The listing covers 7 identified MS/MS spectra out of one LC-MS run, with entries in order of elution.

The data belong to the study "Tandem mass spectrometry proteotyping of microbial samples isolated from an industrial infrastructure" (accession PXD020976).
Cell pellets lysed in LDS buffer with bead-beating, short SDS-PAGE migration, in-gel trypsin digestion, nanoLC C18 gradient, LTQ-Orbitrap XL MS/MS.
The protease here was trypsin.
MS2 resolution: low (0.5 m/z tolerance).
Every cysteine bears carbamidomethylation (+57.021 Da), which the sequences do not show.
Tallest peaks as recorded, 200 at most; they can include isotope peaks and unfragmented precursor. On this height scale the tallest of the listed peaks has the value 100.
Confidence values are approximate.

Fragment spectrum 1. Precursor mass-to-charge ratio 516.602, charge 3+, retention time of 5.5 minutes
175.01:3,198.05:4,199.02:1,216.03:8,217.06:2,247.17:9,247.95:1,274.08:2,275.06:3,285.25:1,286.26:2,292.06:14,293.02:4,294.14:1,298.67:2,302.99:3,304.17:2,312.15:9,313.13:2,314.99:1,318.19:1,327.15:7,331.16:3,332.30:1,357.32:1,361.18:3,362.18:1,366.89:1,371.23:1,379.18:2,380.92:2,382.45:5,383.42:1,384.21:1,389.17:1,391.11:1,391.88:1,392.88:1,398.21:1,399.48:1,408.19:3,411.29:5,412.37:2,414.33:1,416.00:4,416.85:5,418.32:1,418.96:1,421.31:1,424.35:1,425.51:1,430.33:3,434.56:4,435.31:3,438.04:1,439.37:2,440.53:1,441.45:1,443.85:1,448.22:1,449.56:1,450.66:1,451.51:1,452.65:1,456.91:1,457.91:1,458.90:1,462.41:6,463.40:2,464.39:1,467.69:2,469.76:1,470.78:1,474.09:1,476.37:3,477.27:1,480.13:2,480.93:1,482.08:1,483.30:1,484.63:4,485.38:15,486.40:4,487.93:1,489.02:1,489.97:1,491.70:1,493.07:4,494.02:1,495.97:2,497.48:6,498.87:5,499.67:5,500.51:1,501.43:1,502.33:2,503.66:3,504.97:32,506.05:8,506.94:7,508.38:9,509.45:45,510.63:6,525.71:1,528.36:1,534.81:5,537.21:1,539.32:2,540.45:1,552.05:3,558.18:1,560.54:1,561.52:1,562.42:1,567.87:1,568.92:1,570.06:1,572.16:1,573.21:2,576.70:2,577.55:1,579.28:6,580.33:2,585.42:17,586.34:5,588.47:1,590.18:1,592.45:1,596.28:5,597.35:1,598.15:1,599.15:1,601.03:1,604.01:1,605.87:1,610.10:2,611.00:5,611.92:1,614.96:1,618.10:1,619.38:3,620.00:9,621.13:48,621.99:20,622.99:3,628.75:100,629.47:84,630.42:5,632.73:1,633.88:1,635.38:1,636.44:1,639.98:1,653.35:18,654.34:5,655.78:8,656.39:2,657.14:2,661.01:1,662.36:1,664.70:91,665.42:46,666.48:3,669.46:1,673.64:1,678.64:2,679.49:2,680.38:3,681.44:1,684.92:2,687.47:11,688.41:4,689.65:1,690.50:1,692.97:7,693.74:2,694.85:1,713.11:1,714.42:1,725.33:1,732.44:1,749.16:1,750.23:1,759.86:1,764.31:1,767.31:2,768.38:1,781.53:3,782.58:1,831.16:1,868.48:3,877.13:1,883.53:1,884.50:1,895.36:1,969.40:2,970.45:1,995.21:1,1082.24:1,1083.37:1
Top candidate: YKSTVTSQGGQVHR
ID confidence: 0.99
Calculated monoisotopic mass: 1546.7852 Da; Source protein: Small ribosomal subunit protein bS6 (rpsF, B2UAG4); Protein positions: 25-38; Residues the ladder does not order: none
Assignments:
- y1, 175.01
- b2, 292.06
- y2, 312.15
- b3-H2O, 361.18
- y3, 411.29
- y3+i, 412.37
- b4, 480.13
- y9(2+), 485.38
- b10(2+), 504.97
- y10(2+), 534.81
- y4, 539.32
- y4+i, 540.45
- y11(2+), 585.42
- y5, 596.28
- y5+i, 597.35
- y12-H2O(2+), 620.00
- y12(2+), 628.75
- y6, 653.35
- y6+i, 654.34
- b6, 680.38
- b6+i, 681.44
- b13(2+), 687.47
- y13(2+), 692.97
- y7, 781.53
- y7+i, 782.58
- y8, 868.48

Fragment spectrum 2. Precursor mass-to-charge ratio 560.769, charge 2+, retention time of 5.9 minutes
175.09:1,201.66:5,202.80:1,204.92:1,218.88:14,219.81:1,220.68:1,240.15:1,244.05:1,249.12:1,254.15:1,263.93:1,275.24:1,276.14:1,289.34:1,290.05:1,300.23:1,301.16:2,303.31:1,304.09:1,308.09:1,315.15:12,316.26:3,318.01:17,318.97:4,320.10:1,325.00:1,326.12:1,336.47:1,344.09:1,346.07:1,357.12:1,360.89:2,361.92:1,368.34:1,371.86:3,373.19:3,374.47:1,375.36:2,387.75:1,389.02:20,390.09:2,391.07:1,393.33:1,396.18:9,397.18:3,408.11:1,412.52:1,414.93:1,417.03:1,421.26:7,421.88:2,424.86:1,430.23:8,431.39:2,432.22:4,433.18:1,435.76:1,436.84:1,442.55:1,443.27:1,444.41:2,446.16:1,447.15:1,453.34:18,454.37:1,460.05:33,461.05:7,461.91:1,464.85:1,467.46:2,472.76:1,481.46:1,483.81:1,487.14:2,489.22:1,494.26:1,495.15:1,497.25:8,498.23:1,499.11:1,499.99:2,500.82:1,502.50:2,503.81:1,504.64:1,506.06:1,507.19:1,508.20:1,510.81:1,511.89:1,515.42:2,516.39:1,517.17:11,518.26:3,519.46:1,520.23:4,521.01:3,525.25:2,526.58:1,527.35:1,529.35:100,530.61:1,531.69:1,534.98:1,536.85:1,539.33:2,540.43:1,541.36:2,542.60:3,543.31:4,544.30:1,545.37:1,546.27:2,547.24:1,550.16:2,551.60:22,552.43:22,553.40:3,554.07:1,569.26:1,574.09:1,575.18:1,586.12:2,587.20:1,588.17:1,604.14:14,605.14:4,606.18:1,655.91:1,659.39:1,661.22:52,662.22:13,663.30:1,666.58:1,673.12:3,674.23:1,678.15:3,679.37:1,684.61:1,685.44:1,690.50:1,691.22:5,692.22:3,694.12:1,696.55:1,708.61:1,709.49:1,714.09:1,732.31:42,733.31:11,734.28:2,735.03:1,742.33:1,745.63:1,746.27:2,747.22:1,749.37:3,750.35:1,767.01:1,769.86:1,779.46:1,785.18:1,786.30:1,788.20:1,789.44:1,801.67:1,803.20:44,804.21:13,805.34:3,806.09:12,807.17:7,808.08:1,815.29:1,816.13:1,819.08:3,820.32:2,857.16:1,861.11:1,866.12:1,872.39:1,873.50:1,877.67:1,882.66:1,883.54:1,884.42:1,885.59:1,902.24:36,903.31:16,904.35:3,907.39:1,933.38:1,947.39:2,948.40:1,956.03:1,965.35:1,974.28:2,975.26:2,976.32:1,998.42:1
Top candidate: AM(ox)VAAGSSDPAK
ID confidence: 0.99
Calculated monoisotopic mass: 1119.5230 Da; Residues the ladder does not order: G6-S8, P10-K12
Assignments:
- b2, 218.88
- y3, 315.15
- b3, 318.01
- b4, 389.02
- b4+i, 390.09
- y4, 430.23
- y4+i, 431.39
- a5, 432.22
- b5, 460.05
- b5+i, 461.05
- y5 or b6, 517.17
- y11(2+), 525.25
- parent-H2O(2+), 551.60
- y6 or b7, 604.14
- y7, 661.22
- y7+i, 662.22
- b8-H2O, 673.12
- b8-H2O+i, 674.23
- b8, 691.22
- b8+i, 692.22
- y8, 732.31
- y8+i, 733.31
- y9, 803.20
- y9+i, 804.21
- b9, 806.09
- b9+i, 807.17
- y10, 902.24

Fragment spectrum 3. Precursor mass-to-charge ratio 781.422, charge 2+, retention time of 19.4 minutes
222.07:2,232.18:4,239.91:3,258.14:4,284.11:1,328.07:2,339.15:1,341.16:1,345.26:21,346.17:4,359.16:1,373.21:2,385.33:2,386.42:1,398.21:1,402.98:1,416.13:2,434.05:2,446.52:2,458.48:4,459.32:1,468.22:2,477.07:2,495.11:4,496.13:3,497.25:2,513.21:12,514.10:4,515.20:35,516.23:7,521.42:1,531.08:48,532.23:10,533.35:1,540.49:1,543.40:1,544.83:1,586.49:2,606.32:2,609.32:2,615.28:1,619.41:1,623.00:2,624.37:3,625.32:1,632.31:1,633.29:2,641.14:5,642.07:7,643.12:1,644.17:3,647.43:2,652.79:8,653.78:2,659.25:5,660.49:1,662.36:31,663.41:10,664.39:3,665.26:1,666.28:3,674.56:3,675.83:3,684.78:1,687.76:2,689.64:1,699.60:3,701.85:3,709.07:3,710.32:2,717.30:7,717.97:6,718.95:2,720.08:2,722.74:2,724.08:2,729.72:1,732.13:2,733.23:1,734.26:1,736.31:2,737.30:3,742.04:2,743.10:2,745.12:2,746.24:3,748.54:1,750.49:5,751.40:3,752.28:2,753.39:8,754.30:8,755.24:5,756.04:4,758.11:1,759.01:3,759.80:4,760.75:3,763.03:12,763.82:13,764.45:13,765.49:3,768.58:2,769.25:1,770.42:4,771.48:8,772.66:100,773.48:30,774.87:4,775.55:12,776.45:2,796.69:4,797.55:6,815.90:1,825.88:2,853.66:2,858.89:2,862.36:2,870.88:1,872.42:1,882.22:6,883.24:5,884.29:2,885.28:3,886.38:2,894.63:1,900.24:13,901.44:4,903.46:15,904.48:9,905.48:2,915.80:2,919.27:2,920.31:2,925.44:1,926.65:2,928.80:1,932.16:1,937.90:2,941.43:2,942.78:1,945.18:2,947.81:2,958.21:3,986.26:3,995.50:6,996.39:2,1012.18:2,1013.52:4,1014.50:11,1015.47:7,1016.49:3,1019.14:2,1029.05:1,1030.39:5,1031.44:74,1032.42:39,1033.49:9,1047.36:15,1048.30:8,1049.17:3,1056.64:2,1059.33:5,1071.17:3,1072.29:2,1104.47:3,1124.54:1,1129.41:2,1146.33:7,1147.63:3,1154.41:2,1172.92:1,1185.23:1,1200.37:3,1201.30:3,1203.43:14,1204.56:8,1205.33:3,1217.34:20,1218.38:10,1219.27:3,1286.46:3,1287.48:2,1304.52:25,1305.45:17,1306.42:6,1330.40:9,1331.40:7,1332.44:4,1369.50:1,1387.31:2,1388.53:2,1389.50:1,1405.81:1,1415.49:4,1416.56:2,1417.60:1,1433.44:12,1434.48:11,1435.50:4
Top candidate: KETGDQQLFGILGR
ID confidence: 0.99
Calculated monoisotopic mass: 1560.8260 Da; Source protein: CsgG/HfaB family protein (C0Q88_08705, A0A2A4A9R8); Protein positions: 132-145; Residues the ladder does not order: G4-D5, G13-R14
Assignments:
- b2-H2O, 239.91
- b2, 258.14
- y3, 345.26
- b5-H2O, 513.21
- y5, 515.20
- b5, 531.08
- b5+i, 532.23
- b6-H2O, 641.14
- b6-NH3, 642.07
- b6-NH3+i, 643.12
- b6, 659.25
- y6, 662.36
- y6+i, 663.41
- parent-H2O(2+), 772.66
- y7, 775.55
- y7+i, 776.45
- b8-H2O, 882.22
- b8, 900.24
- y8, 903.46
- y8+i, 904.48
- y9-NH3, 1014.50
- y9-NH3+i, 1015.47
- b9-NH3, 1030.39
- y9, 1031.44
- y9+i, 1032.42
- b9, 1047.36
- b9+i, 1048.30
- b10, 1104.47
- y10-NH3, 1129.41
- b11-NH3, 1200.37
- b11-NH3+i, 1201.30
- y11, 1203.43
- y11+i, 1204.56
- b11, 1217.34
- b11+i, 1218.38
- y12, 1304.52
- y12+i, 1305.45
- b12, 1330.40
- b12+i, 1331.40
- y13, 1433.44
- y13+i, 1434.48

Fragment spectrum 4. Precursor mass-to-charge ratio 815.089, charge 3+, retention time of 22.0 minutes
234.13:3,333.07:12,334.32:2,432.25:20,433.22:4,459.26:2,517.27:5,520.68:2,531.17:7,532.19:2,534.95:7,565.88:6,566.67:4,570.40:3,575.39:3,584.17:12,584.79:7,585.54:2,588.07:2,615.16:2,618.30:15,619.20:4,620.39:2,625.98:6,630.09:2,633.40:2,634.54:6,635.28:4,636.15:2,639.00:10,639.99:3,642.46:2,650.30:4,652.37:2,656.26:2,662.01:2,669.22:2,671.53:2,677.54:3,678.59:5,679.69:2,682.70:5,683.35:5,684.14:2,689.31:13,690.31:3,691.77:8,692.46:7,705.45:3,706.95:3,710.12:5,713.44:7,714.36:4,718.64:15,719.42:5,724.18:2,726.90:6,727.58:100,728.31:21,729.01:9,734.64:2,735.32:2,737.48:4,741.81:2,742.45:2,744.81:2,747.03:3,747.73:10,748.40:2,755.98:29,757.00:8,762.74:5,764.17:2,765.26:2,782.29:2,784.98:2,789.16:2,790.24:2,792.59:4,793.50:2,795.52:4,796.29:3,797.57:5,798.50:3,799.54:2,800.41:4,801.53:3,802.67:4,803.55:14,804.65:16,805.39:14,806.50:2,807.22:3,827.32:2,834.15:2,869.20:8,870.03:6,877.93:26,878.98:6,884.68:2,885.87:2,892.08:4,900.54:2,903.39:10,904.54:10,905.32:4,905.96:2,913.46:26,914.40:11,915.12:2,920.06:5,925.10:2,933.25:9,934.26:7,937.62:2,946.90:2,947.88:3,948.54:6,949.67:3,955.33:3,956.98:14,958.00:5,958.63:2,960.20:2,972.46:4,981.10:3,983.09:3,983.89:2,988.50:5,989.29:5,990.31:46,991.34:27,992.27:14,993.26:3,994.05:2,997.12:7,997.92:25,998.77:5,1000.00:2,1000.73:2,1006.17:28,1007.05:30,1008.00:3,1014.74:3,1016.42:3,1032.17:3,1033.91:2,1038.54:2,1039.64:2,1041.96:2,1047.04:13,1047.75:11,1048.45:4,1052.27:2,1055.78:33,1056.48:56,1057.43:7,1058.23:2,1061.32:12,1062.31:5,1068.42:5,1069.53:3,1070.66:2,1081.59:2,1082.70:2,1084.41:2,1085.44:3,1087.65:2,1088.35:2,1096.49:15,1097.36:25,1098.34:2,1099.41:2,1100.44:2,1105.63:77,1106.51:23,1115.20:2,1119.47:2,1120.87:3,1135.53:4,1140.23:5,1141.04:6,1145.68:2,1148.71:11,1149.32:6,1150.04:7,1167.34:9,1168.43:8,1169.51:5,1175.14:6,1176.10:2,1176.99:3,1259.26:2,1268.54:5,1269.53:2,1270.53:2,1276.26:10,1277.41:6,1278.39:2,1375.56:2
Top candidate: AMEEPLRQIVTNAGDEASVVVSK
ID confidence: 0.99
Calculated monoisotopic mass: 2442.2424 Da; Residues the ladder does not order: A1-R7, D15-E16, S22-K23
Assignments:
- y2, 234.13
- y3, 333.07
- y4, 432.25
- y4+i, 433.22
- b10(2+), 584.17
- y6, 618.30
- y6+i, 619.20
- y13(2+), 639.00
- y7, 689.31
- y7+i, 690.31
- b12(2+), 691.77
- b13(2+), 727.58
- y21(3+) or b14-NH3(2+), 747.73
- b14(2+), 755.98
- b7, 827.32
- b16(2+) or y17-H2O(2+), 877.93
- b17(2+), 913.46
- y9, 933.25
- b8, 955.33
- b18(2+), 956.98
- y10, 990.31
- y10+i, 991.34
- b19-NH3(2+) or b19-H2O(2+), 997.92
- b20-H2O(2+), 1047.04
- b20(2+), 1055.78
- y11, 1061.32
- y11+i, 1062.31
- b9, 1068.42
- b9+i, 1069.53
- b21-H2O(2+), 1096.49
- b21(2+), 1105.63
- b11, 1268.54
- b11+i, 1269.53
- y14, 1375.56

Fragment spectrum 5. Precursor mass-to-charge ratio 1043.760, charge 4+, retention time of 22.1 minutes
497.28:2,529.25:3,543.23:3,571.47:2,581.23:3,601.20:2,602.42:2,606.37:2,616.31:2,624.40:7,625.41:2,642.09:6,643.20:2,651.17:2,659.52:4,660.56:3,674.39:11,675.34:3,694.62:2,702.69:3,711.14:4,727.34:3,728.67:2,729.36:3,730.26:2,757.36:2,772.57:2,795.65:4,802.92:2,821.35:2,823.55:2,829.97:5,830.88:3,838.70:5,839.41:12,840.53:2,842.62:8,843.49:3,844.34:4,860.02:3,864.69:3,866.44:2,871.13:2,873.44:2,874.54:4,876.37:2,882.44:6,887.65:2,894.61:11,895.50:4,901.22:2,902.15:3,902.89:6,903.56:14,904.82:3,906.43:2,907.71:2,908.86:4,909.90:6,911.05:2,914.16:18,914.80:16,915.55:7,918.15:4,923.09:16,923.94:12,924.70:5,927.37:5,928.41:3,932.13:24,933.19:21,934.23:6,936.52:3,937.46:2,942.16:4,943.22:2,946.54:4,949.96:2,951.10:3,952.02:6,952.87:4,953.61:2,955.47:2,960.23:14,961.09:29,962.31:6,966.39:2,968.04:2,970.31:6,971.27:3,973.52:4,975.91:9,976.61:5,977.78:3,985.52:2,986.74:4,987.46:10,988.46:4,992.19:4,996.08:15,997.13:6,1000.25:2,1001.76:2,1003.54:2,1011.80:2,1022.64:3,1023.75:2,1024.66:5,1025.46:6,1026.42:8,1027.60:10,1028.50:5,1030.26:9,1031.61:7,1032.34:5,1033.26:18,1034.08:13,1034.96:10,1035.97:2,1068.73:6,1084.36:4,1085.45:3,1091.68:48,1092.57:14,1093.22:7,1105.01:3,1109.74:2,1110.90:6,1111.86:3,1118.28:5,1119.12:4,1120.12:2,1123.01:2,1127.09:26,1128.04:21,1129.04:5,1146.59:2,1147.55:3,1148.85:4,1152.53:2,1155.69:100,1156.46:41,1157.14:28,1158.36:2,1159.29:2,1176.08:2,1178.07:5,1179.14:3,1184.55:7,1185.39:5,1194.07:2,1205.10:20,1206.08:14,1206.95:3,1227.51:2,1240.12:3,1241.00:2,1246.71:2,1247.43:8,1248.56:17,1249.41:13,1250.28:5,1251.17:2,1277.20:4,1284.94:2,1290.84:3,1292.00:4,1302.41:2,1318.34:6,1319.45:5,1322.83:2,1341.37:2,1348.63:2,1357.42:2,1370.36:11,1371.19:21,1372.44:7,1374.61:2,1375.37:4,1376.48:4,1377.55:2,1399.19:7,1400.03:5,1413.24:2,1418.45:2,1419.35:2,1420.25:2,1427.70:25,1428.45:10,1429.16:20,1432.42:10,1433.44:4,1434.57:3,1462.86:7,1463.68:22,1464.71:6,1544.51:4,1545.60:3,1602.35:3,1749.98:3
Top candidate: LGREWSLGANYAGGPFSVGAVYDQSNQTTIATADNKEQR
ID confidence: 0.99
Calculated monoisotopic mass: 4170.9995 Da; Residues the ladder does not order: L1-S6, L7-N10, P15-S17, G19-A20, V21-T28, T29-D34, N35-R39
Assignments:
- y5, 674.39
- y5+i, 675.34
- b6, 729.36
- b16(2+) or y15(2+), 839.41
- y25(3+), 914.16
- b18(2+), 932.13
- y28(3+), 975.91
- b20-NH3(2+) or b20-H2O(2+), 987.46
- b20(2+), 996.08
- y29(3+), 1030.26
- y19(2+), 1091.68
- y20(2+) or b22(2+), 1127.09
- y21(2+), 1155.69
- y22(2+), 1205.10
- y11, 1246.71
- y23(2+) or b24(2+), 1248.56
- y27(2+), 1427.70
- b28(2+) or y28(2+), 1463.68

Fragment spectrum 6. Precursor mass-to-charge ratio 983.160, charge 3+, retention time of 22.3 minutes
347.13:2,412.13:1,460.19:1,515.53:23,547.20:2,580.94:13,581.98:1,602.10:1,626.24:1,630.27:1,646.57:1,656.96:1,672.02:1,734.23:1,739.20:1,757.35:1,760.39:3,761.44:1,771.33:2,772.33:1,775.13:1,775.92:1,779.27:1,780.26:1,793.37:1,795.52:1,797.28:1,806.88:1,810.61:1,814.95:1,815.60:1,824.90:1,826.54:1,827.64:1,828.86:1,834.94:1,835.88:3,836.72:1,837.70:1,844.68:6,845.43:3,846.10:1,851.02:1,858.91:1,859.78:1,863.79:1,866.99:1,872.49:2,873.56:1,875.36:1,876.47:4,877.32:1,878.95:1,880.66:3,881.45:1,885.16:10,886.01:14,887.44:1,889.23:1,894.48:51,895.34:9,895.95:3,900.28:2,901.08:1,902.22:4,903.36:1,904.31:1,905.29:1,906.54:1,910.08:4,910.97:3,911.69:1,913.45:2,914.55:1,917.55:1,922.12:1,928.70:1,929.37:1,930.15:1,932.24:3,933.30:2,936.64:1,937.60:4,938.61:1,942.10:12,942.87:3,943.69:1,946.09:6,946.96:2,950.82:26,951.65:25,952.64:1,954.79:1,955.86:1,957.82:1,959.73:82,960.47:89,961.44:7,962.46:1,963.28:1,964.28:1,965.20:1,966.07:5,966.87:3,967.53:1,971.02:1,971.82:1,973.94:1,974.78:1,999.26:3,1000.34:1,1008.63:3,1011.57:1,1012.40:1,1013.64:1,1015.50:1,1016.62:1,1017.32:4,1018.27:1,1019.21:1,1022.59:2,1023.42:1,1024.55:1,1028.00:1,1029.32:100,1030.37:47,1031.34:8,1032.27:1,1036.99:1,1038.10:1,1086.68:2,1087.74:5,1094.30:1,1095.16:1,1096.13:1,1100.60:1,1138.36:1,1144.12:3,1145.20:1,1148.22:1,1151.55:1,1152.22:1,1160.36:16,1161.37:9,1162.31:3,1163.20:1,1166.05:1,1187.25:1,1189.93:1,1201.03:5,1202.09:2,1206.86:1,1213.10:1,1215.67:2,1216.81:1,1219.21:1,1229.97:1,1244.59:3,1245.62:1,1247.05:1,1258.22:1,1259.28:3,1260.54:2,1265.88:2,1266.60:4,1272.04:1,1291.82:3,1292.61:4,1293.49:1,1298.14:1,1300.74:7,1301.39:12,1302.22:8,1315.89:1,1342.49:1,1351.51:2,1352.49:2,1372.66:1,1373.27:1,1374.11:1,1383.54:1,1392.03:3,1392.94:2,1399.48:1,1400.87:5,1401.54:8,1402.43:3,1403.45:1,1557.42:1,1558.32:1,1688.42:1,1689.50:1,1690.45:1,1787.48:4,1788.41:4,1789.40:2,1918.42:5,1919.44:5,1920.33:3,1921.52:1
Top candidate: TTDVTGSIELPADKEMVMPGDNVSITVK
ID confidence: 0.99
Calculated monoisotopic mass: 2946.4566 Da; Source protein: Elongation factor Tu (tuf, A0A1C0XEN2); Protein positions: 337-364; Residues the ladder does not order: T1-L10, P11-V17, G20-V23
Assignments:
- y3, 347.13
- y10(2+), 515.53
- y11(2+), 580.94
- b16-H2O(2+), 835.88
- b17-H2O(2+), 885.16
- b17(2+), 894.48
- y9, 932.24
- b18-H2O(2+), 950.82
- b18(2+), 959.73
- y18(2+), 966.07
- b19(2+), 1008.63
- b10, 1017.32
- b10+i, 1018.27
- y10, 1029.32
- y10+i, 1030.37
- y11, 1160.36
- y11+i, 1161.37
- b23(2+), 1201.03
- b24(2+), 1244.59
- b25(2+), 1301.39
- b26(2+), 1351.51
- b27-H2O(2+), 1392.03
- b27(2+), 1401.54

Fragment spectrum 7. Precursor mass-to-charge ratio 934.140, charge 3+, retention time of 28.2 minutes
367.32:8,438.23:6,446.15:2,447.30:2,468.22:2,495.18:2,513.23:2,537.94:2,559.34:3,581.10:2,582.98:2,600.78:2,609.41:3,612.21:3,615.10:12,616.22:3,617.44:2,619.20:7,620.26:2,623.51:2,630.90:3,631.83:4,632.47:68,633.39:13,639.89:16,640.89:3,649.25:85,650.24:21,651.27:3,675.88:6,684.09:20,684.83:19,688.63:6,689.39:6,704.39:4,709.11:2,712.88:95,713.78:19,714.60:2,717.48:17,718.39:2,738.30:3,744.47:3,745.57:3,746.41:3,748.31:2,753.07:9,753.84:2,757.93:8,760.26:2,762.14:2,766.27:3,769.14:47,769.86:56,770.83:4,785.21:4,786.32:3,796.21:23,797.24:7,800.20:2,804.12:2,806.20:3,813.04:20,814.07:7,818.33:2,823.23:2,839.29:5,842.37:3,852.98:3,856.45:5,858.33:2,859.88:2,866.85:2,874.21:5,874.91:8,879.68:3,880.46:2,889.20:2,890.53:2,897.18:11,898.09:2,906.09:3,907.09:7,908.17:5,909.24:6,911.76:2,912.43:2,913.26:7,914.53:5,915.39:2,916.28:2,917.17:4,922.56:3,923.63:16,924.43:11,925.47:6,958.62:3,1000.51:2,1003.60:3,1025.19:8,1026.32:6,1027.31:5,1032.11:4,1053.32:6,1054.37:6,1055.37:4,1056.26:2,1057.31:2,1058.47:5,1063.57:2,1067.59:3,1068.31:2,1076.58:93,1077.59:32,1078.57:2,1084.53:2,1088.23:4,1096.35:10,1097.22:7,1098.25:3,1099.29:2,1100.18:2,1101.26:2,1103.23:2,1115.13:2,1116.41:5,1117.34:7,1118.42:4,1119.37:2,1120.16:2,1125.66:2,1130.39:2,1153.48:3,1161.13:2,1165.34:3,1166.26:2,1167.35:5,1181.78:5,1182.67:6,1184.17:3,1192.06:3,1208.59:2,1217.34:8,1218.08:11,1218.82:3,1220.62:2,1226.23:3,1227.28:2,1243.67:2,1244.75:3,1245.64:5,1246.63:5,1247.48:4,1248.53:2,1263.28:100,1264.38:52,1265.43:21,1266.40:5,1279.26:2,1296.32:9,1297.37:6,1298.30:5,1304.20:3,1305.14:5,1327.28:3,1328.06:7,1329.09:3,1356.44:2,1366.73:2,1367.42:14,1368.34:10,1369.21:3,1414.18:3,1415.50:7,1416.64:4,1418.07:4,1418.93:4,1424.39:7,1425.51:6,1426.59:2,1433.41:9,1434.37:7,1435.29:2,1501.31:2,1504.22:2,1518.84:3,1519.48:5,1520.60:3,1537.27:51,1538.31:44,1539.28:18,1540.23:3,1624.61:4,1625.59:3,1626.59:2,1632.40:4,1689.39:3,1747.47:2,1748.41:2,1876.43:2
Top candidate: LAGPQAAEGMVASLAGLPLEQM(ox)PGGAGYK
ID confidence: 0.99
Calculated monoisotopic mass: 2799.3935 Da; Residues the ladder does not order: L1-E8, G9-L14, P18-L19, E20-Q21, P23-G24, G25-A26, G27-K29
Assignments:
- y5, 495.18
- y12(2+), 632.47
- b14-H2O(2+), 639.89
- y7, 649.25
- y7+i, 650.24
- b15(2+), 684.09
- b16(2+), 712.88
- y14(2+), 717.48
- b8, 738.30
- y15(2+), 753.07
- b17(2+), 769.86
- y8, 796.21
- y8+i, 797.24
- b19(2+), 874.91
- y10, 1053.32
- b22(2+), 1076.58
- b12 or y22(2+), 1096.35
- b26(2+), 1218.08
- y12, 1263.28
- y12+i, 1264.38
- b14, 1296.32
- b14+i, 1297.37
- b15, 1367.42
- b15+i, 1368.34
- y14, 1433.41
- y14+i, 1434.37